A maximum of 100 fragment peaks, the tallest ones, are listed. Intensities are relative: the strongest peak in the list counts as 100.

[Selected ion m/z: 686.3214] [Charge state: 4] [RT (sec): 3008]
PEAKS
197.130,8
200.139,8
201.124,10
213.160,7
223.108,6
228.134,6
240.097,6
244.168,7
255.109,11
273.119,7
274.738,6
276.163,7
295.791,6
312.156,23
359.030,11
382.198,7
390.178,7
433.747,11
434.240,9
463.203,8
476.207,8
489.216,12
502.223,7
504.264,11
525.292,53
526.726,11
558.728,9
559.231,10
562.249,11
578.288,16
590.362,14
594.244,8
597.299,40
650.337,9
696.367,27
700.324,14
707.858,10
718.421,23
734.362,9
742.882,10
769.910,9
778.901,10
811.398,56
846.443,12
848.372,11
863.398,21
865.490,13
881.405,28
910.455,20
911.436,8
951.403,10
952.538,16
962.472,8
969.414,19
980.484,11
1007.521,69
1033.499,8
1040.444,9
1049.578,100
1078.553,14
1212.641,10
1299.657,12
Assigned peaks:
590.362: y5
718.421: y7 +GA
865.490: y8 +F
1049.578: y10 +PS
525.292: y10^2
1212.641: y11 +Y
1299.657: y12 +S
650.337: y12^2
742.882: y14^2 +AN
969.414: b8
558.728: b9^2 +M(+15.99)
594.244: b10^2 +A
734.362: y14-NH3^2
951.403: b8-H2O
476.207: b8-H2O^2
255.109: internal ANS-H2O
273.119: internal ANS
559.231: b9^2 13C
Best hit: GFYTHDTFM(+15.99)AAANSYPSFGASISKR
ID confidence: 90%
Calculated mass: 2741.2544 Da
Mass error: +0.8 ppm
Share of listed intensity explained: 35%
Backbone bonds with an ion: 10 of 24
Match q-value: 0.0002

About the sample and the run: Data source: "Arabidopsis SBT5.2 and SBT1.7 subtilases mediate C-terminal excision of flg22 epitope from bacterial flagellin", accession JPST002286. The study sought Arabidopsis apoplastic proteases that cleave bacterial flagellin at the C-terminus of the flg22 epitope. Proteins secreted into submerged culture medium were separated by native two-dimensional electrophoresis, active gel pieces were found with a fluorescence-quenching substrate and identified by in-gel digestion proteomics. Flagellin digests made with medium from wild-type and subtilase mutant plants were compared, and the leaf apoplast proteome was compared with the submerged culture medium proteome. Cleavage enzyme: trypsin. The mass spectrometer used was Q Exactive, with HCD as the fragmentation method.